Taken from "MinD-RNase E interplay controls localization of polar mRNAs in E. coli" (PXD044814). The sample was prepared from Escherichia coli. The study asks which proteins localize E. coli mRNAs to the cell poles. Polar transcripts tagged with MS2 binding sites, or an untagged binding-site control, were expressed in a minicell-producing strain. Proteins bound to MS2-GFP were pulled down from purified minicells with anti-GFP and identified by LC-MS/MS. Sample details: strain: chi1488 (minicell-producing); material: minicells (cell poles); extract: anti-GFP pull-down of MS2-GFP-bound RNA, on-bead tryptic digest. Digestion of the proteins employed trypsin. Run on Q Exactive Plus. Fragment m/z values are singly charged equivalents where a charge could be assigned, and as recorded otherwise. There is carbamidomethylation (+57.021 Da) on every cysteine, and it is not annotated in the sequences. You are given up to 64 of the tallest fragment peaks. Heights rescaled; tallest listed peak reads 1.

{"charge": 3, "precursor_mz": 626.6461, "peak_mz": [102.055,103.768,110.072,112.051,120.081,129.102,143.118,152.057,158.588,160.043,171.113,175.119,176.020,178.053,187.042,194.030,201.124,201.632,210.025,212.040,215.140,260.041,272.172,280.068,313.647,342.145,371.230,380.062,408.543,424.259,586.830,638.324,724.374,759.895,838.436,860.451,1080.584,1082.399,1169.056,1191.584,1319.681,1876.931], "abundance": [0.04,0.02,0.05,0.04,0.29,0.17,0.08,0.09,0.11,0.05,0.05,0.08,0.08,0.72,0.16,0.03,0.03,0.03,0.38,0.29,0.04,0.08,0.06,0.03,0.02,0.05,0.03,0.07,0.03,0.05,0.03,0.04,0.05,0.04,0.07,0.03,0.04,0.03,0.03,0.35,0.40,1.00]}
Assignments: 175.119 [y1+]; 201.632 [y3++]; 1191.584 [y10+]; 1319.681 [y11+]; 724.374 [y12++]; 759.895 [y13++]; 342.145 [b3-H2O+]; 102.055 [Imm-E]; 120.081 [Imm-F]
Proposed sequence: (-17.03)-QTFAQKAQAFEQDRAR
Certainty: probable, 90%
Elemental formula: C81H124N26O26; Theoretical neutral mass: 1876.9180 Da; Mass error: -0.8 ppm; Bond coverage: 6 of 15; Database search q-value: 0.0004; Protein's organism: Escherichia coli; Residues whose order the peaks leave open: Q1-F3, A7-D13, R14-A15